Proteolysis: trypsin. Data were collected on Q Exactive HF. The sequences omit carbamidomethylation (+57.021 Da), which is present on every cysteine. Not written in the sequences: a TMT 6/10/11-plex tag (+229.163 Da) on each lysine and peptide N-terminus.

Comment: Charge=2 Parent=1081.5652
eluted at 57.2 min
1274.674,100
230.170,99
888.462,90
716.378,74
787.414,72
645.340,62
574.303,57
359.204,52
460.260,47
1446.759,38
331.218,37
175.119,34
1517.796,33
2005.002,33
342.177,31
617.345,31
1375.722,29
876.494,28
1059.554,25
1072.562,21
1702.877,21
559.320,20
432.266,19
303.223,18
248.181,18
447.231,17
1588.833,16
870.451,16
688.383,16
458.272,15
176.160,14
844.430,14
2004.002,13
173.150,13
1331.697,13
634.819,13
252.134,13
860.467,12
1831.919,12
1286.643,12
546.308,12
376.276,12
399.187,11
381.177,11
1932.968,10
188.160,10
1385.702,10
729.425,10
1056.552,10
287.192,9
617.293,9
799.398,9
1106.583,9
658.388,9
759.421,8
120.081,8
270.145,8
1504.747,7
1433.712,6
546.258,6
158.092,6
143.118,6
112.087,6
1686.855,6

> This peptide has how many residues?
The peptide is 19 residues long.

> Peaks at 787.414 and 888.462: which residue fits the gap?
With a residue mass of 101.048, threonine (T) matches the gap of 101.048.

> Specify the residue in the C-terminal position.
Arginine (R)

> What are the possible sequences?
TENAAATPATEFAVTVPSR
ID confidence: 99%

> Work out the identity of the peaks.
112.087 (Imm-R-NH3), 120.081 (Imm-F), 158.092 (y1-NH3), 175.119 (y1), 230.170 (cleaved tag), 252.134 (internal-ATP-H2O), 270.145 (internal-ATP), 303.223 (a1), 331.218 (b1), 342.177 (y3-NH3), 359.204 (y3), 399.187 (internal-PATE), 432.266 (a2), 458.272 (y4), 460.260 (b2), 546.258 (internal-PATEF), 546.308 (a3), 559.320 (y5), 574.303 (b3), 617.293 (internal-PATEFA), 617.345 (a4), 645.340 (b4), 658.388 (y6), 688.383 (a5), 716.378 (b5), 729.425 (y7), 759.421 (a6), 787.414 (b6), 860.467 (a7), 870.451 (b7-H2O), 876.494 (y8), 888.462 (b7), 1056.552 (b9), 1072.562 (precursor-H2O++), 1106.583 (y10), 1274.674 (y12), 1286.643 (b11), 1375.722 (y13), 1433.712 (b12), 1446.759 (y14), 1504.747 (b13), 1517.796 (y15), 1588.833 (y16), 1686.855 (b15-H2O), 1702.877 (y17), 1831.919 (y18)